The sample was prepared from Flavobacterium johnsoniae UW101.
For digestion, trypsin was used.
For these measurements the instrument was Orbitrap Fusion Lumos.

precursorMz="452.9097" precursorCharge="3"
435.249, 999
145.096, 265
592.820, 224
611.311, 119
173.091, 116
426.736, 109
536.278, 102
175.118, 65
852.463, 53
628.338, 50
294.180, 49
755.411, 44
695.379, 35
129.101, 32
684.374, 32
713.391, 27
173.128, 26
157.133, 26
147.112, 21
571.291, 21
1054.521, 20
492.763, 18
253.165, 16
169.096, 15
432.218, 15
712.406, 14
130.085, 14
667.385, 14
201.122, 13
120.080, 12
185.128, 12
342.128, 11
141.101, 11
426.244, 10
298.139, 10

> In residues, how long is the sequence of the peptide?
12 amino acid residues.

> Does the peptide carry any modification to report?
No modification to report.

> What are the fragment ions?
| m/z | ion |
|---|---|
| 175.118 | y1 +R |
| 432.218 | y3 +QE |
| 435.249 | y7 2+ |
| 492.763 | y8 2+ +D |
| 536.278 | y9 2+ +S |
| 592.820 | y10 2+ +L |
| 628.338 | y11 2+ +A |
| 173.091 | b2 +TA |
| 571.291 | y4-NH3 |
| 684.374 | y5-NH3 |
| 755.411 | y6-NH3 |
| 852.463 | y7-NH3 |
| 426.244 | y7-H2O 2+ |
| 426.736 | y7-NH3 2+ |
| 1054.521 | y9-NH3 |
| 145.096 | a2 |
| 141.101 | int(PA-CO) |
| 157.133 | int(AL-CO) |
| 169.096 | int(PA) |
| 173.128 | int(LS-CO) |
| 185.128 | int(AL) |
| 201.122 | int(LS) |
| 695.379 | int(PAIRQE) |

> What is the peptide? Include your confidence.
TALSDPAIRQER [99%]

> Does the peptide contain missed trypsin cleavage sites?
1 found, after R9.